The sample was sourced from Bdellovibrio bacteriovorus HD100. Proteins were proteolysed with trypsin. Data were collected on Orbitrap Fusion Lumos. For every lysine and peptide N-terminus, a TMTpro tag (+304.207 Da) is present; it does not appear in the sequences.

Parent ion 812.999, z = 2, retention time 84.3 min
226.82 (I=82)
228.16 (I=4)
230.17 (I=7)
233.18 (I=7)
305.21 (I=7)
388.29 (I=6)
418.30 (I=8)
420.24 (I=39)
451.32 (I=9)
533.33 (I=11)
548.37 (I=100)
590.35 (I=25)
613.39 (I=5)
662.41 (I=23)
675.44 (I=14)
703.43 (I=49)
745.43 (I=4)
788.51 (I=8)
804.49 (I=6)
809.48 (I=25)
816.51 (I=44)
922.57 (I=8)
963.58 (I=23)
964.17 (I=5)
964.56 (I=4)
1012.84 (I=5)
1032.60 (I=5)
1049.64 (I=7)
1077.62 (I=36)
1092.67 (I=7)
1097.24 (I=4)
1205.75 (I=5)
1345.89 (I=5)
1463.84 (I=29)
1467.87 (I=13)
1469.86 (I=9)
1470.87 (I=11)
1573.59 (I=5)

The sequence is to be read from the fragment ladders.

Given a precursor m/z of 812.999 and a charge of 2+, the neutral mass equals 1623.983 Da.

y series | from C-terminus | start H2O + H+ (19.018):
y1 451.32: +432.30 = K(+304.21)
y2 548.37: +97.05 = P
y3 662.41: +114.04 = N
y4 809.48: +147.07 = F
y5 922.57: +113.09 = L/I
y7 1092.67: +170.10 = a gap (could be A + V, or G + L/I, in either order)
y8 1205.75: +113.08 = L/I
Mass difference, last y ion to MH+: 419.24 = D with the terminal +304.21

b ladder from the N-terminus, baseline proton = 1.007:
b1 420.24: +419.23 = D with the terminal +304.21
b2 533.33: +113.09 = L/I
b3 590.35: +57.02 = G
b4 703.43: +113.08 = L/I
b5 816.51: +113.08 = L/I
b6 963.58: +147.07 = F
b7 1077.62: +114.04 = N
What is left from the last b ion to MH+ less water: 529.36 = a gap (could be K(+304.21) + P, in either order)

Peptide: DLGLIFNPK | calculated mass: 1623.985 Da. Note that the steps do not separate L from I.

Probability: 99%
Marked peaks: 451.32 y1; 548.37 y2; 662.41 y3; 809.48 y4; 922.57 y5; 1092.67 y7; 1205.75 y8; 420.24 b1; 533.33 b2; 590.35 b3; 703.43 b4; 816.51 b5; 963.58 b6; 1077.62 b7; 675.44 a4; 788.51 a5; 1049.64 a7; 804.49 precursor-NH3(2+); 305.21 cleaved tag